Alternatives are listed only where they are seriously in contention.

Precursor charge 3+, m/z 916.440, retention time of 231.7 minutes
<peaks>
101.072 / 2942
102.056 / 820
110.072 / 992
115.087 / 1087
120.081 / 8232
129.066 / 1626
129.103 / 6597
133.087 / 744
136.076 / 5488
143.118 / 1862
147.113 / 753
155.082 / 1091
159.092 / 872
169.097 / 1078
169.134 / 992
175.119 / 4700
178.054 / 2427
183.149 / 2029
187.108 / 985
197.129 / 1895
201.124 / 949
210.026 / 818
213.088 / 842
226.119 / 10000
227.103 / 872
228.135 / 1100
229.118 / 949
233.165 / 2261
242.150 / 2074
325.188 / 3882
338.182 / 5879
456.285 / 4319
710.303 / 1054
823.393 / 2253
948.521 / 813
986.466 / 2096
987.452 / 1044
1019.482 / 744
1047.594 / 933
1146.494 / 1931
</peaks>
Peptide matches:
- FLGLDEEQSVQLLQC[+57.0215]YLQEDYR at M+1, 0.90
PTMs: carbamidomethylation on C15
Formula: C121H184N30O41S
Monoisotopic mass: 2745.2956 Da
Share of listed intensity explained: 42%
Cleavages seen: 7 of 21
Protein: Nucleoporin NUP188 (NUP188, Q5SRE5)
Neutral mass: 2746.298 Da (M+1 peak)
Identified fragments:
175.119,y_1
338.182,y_2
710.303,y_5
823.393,y_6
986.466,y_7
1146.494,y_8
1019.482,b_9
233.165,a_2
101.072,immonium Q
102.056,immonium E
120.081,immonium F
136.076,immonium Y

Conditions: The sample derives from Homo sapiens. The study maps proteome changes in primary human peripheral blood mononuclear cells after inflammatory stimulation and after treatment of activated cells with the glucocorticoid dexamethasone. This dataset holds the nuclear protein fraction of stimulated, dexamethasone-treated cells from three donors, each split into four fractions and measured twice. Sample details: material: peripheral blood mononuclear cells; treatment: inflammatory stimulation plus dexamethasone; extract: nuclear proteins; method: Q Exactive LC-MS/MS. The peptides result from digestion with trypsin. Fragmentation technique: HCD.